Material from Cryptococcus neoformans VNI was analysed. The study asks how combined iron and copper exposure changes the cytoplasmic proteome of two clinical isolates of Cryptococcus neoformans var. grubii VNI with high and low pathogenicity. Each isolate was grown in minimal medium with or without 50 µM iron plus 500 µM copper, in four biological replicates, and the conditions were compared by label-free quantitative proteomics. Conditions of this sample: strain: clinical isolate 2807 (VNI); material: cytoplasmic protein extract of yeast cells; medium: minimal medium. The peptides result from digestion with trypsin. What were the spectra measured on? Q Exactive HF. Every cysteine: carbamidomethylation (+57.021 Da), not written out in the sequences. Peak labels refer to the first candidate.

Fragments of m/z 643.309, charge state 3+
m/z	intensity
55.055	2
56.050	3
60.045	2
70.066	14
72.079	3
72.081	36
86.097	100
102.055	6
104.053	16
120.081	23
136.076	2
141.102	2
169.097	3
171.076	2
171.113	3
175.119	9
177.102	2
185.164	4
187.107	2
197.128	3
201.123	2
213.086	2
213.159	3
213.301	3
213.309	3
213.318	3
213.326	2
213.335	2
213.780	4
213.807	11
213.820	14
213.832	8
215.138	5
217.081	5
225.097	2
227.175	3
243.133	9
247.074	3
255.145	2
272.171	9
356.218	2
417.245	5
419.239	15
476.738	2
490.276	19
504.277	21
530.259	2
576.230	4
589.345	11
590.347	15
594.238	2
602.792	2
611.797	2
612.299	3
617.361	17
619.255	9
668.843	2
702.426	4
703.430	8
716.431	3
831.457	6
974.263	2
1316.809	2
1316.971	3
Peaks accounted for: 60.045 = immonium S, 70.066 = immonium P, 72.081 = immonium V, 86.097 = immonium L/I, 102.055 = immonium E, 104.053 = immonium M, 120.081 = immonium F, 141.102 = internal PA-CO, 169.097 = internal PA, 175.119 = y1, 185.164 = internal VI-CO, 201.123 = internal IS, 213.159 = internal VI, 215.138 = internal IE-CO, 217.081 = b2, 243.133 = internal IE, 247.074 = internal MD, 417.245 = y3, 504.277 = y4, 576.230 = b5-H2O, 594.238 = b5, 617.361 = y5, 619.255 = internal PAGFMD, 716.431 = y6, 831.457 = y7
Candidates, best first:
1. TDETFPAGFMDVISIER 0.99
Calculated mass: 1926.9033 Da
Cleavages seen: 8 of 16
Protein match: 40S ribosomal protein S4 (CNAG_00640, J9VF99)
Position in protein: 78-94
Taxon: Cryptococcus neoformans
Neutral mass: 1926.905 Da
Order taken from the database: T1-D2, E3-F5, P6-M10, I15-E16